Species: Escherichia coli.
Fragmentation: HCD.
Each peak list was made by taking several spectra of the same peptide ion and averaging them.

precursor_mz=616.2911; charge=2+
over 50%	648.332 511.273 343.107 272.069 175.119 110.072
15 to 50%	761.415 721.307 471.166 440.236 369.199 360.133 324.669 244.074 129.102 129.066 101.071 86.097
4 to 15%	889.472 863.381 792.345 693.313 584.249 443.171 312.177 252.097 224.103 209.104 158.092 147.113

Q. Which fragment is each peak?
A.
  86.097 L/I immonium
  101.071 Q immonium
  110.072 H immonium
  129.066 int(AG)
  158.092 y1-NH3
  175.119 y1
  209.104 int(HA)
  244.074 a2
  272.069 b2
  312.177 y2
  324.669 y6 2+
  343.107 b3
  360.133 int(C[Carbamidomethyl]AQ)
  369.199 y3
  440.236 y4
  443.171 a4
  471.166 b4
  511.273 y5
  584.249 b5
  648.332 y6
  693.313 a6
  721.307 b6
  761.415 y7
  792.345 b7
  863.381 b8
  889.472 y8

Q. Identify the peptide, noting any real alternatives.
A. Q[Gln->pyro-Glu]C[Carbamidomethyl]AQLHAAGHR
Probability: 99%
Runners-up: none close

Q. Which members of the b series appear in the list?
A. b2, b3, b4, b5, b6, b7 and b8.

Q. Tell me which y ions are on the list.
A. y1, y2, y3, y4, y5, y6, y7 and y8.

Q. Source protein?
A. Glutamate 5-kinase (proB, P0A7B5), residues 34 to 44.